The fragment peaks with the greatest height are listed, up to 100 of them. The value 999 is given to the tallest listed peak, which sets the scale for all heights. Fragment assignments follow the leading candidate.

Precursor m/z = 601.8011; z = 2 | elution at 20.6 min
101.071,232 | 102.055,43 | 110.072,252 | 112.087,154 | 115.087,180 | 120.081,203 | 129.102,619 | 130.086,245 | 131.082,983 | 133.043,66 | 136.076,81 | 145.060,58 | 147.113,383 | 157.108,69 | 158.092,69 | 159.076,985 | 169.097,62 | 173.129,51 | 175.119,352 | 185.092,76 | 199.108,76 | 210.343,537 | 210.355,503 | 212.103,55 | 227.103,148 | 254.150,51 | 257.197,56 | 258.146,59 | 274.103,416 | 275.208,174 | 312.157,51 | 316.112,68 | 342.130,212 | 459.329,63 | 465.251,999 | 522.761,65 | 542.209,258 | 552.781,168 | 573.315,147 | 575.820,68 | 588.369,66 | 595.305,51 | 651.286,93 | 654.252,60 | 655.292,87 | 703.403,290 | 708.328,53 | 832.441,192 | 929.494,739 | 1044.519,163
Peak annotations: 102.055 (imm(E)) | 129.102 (y1-H2O) | 130.086 (y1-NH3) | 131.082 (a2) | 147.113 (y1) | 159.076 (b2) | 199.108 (internal-PE-CO) | 227.103 (internal-PE) | 257.197 (y2-H2O) | 274.103 (b3) | 275.208 (y2) | 316.112 (internal-DEA) | 342.130 (internal-DPE) | 459.329 (y4) | 465.251 (y8++) | 522.761 (y9++) | 542.209 (internal-PEDEA) | 588.369 (y5) | 655.292 (internal-PEDEAL) | 703.403 (y6) | 832.441 (y7) | 929.494 (y8) | 1044.519 (y9)
Sequence: SADPEDEALKK
Confidence in the match: 99%
Formula: C50H83N13O21
Calculated monoisotopic mass: 1201.5826 Da
Error: +4.2 ppm
Backbone bonds with an ion: 8 of 10
Precursor neutral mass: 1201.588 Da
Order not fixed by the main ion series: S1-A2, A8-L9

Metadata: The analysed material came from Macrostomum lignano. Sample details: strain: DV1; material: tail tissue; extract: deglycosylated. The protease used was trypsin. Spectra were recorded on Q Exactive using HCD fragmentation.